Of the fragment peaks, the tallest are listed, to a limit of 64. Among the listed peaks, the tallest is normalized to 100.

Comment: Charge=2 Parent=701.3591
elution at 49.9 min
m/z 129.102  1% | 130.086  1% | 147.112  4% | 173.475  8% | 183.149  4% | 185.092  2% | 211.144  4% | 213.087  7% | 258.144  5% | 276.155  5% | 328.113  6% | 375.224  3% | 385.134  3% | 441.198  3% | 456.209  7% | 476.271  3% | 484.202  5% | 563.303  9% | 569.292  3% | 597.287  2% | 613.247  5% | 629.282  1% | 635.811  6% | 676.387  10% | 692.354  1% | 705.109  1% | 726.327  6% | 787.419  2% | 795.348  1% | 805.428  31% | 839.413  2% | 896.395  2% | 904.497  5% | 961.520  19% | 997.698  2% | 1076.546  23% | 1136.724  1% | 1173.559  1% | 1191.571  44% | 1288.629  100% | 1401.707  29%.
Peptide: LPDDGVELSTVEK - confident, 99%
Modifications: none | Chemical formula: C60H100N14O24 | Calculated monoisotopic mass: 1400.7035 Da | Mass error: +0.1 ppm | Bond coverage: 12 of 12 | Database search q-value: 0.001 | Neutral mass: 1400.704 Da
Fragment ions:
147.112  y1
276.155  y2
375.224  y3
476.271  y4
563.303  y5
676.387  y6
805.428  y7
904.497  y8
961.520  y9
1076.546  y10
1191.571  y11
1288.629  y12
211.144  b2
441.198  b4
597.287  b6
726.327  b7
839.413  b8
129.102  y1-H2O
130.086  y1-NH3
258.144  y2-H2O
787.419  y7-H2O
1173.559  y11-H2O
635.811  y12-H2O^2
183.149  a2
569.292  a6
692.354  precursor-H2O^2
1401.707  precursor
185.092  int. PD-CO
213.087  int. PD
328.113  int. PDD
385.134  int. PDDG
484.202  int. PDDGV
613.247  int. PDDGVE

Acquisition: The sample derives from Homo sapiens. Conditions of this sample: material: B lymphoblastoid cells (EBV-transformed), HLA-DQ8 immunopurified peptides; extract: anti-HLA-DQ immunoaffinity, acid elution. Protease digestion: not performed. MS instrument: Orbitrap Fusion.